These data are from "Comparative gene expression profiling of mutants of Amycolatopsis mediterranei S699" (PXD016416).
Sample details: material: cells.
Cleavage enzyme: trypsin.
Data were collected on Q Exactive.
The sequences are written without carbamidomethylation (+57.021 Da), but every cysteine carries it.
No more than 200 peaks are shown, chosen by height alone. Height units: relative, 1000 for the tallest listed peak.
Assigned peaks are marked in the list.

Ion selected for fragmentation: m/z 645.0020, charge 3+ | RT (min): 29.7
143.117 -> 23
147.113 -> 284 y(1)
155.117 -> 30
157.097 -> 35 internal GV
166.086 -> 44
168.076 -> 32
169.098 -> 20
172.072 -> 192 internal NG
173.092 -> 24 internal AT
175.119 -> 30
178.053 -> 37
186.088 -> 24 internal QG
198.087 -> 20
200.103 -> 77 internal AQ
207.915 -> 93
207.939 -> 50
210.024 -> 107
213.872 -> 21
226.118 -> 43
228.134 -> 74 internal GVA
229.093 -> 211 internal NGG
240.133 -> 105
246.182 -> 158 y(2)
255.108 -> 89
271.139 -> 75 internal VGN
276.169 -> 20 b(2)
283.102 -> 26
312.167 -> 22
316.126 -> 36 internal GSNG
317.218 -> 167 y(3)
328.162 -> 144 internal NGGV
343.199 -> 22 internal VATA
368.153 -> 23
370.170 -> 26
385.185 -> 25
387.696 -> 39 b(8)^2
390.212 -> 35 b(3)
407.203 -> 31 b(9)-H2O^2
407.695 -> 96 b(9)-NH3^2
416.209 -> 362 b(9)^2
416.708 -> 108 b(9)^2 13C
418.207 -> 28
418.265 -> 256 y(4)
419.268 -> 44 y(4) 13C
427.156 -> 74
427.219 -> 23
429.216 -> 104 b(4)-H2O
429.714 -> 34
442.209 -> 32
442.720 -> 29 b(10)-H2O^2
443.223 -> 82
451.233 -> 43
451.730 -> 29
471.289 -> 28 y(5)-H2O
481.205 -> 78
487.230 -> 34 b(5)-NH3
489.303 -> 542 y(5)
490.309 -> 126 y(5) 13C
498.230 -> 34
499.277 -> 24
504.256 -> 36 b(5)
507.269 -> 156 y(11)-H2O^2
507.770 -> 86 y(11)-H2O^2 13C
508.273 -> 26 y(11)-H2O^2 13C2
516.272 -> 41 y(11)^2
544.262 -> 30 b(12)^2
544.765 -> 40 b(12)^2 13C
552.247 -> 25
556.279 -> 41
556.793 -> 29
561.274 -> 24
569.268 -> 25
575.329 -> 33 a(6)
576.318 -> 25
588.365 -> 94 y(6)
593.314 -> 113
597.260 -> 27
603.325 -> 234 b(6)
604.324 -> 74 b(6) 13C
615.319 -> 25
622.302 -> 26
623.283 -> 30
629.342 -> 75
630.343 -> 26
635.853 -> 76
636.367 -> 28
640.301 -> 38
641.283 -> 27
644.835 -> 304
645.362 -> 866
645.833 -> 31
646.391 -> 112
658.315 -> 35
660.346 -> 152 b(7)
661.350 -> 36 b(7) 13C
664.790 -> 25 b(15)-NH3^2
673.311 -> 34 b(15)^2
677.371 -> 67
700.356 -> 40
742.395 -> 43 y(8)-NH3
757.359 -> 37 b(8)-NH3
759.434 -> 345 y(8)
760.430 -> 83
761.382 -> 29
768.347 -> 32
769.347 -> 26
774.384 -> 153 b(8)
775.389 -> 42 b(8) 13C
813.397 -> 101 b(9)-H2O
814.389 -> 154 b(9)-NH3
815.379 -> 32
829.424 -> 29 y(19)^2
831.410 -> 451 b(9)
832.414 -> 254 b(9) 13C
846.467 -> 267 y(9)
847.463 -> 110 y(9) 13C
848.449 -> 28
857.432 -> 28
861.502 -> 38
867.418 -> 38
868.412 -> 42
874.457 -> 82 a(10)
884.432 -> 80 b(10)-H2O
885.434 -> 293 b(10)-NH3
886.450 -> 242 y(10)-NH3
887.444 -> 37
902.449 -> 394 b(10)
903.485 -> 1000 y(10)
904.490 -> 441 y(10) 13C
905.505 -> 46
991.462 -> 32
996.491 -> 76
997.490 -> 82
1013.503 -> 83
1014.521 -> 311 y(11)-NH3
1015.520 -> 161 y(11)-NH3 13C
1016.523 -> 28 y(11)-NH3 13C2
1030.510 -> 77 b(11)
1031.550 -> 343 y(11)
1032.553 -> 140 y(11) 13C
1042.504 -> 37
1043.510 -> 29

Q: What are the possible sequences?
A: KFNGGVGNGAQGSNGVATAVK, probability 0.99